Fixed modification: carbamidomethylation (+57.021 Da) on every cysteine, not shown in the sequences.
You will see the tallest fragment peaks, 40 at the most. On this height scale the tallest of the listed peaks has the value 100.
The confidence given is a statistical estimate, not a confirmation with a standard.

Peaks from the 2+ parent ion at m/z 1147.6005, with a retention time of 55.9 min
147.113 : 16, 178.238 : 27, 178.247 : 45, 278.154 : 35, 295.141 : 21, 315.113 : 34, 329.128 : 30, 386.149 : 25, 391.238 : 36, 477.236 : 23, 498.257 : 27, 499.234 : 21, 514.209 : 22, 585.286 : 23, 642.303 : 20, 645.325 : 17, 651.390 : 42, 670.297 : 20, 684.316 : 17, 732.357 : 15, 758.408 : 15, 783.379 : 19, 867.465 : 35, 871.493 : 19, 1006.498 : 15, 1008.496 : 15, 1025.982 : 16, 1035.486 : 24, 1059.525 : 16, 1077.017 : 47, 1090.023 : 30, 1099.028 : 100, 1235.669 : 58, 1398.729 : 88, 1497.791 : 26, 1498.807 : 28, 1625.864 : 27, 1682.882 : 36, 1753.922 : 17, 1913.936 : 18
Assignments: 147.113 y1 +K, 278.154 y2 +M, 391.238 y3 +I, 651.390 y5 +FI, 867.465 y7 +TD, 1235.669 y11, 1398.729 y12 +Y, 1497.791 y13 +V, 1625.864 y15 +GA, 1682.882 y16 +G, 1753.922 y17 +A, 1913.936 y18 +C, 1059.525 b11, 315.113 GPC internal, 329.128 PCA internal, 386.149 GPCA internal, 477.236 LTDF internal, 498.257 PALTD internal, 514.209 PCAGGA internal, 645.325 PALTDF internal
Candidate: ILGPCAGGAVYSPALTDFIIMK
Probability: 0.99
Modifications: only the fixed ones | Elemental formula: C105H168N24O29S2 | Mass error: +0.6 ppm | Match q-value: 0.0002 | Cleavage: one end was not made by the enzyme

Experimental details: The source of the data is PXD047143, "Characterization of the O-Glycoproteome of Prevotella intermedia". The analysed material came from Prevotella intermedia ATCC 25611 = DSM 20706. The sample: strain: ATCC 25611. Enzyme used for proteolysis: trypsin. Instrument used: Orbitrap Fusion Lumos. Fragmentation used: HCD.